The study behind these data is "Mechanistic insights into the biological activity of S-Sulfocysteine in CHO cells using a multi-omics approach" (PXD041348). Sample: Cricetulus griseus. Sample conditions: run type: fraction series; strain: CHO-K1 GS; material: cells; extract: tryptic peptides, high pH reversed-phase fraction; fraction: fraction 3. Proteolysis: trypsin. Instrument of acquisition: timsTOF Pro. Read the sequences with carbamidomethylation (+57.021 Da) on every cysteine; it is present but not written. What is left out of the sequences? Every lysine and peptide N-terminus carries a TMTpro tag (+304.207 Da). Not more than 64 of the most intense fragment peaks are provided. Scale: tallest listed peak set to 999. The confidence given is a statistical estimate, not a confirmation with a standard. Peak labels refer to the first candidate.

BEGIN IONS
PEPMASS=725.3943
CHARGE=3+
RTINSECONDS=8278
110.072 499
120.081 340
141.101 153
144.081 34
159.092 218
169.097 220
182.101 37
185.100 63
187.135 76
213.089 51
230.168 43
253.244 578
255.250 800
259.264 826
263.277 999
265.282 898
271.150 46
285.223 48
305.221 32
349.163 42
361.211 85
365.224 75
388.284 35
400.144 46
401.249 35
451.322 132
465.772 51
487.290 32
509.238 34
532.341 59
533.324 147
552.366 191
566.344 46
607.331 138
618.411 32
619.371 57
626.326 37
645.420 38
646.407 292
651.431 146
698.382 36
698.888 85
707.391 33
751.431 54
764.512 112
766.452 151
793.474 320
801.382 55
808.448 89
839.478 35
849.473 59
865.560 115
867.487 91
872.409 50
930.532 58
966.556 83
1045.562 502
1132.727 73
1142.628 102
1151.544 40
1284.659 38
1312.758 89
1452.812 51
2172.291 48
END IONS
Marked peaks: y1 = 451.322, y2 = 566.344, y4 = 751.431, y5 = 808.448, b2 = 532.341, b3 = 619.371, b4 = 766.452, b5 = 867.487, b6 = 966.556, b5-H2O = 849.473, immonium F = 120.081, immonium W = 159.092
Putative peptide: NISFTVWDVGGQDK
ID confidence: 90%
Competing matches: nothing close
Elemental formula: C86[13C]14H154N20[15N]4O29
Calculated monoisotopic mass: 2173.1665 Da
Explained intensity: 14%
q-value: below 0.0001
Measured neutral mass: 2173.161 Da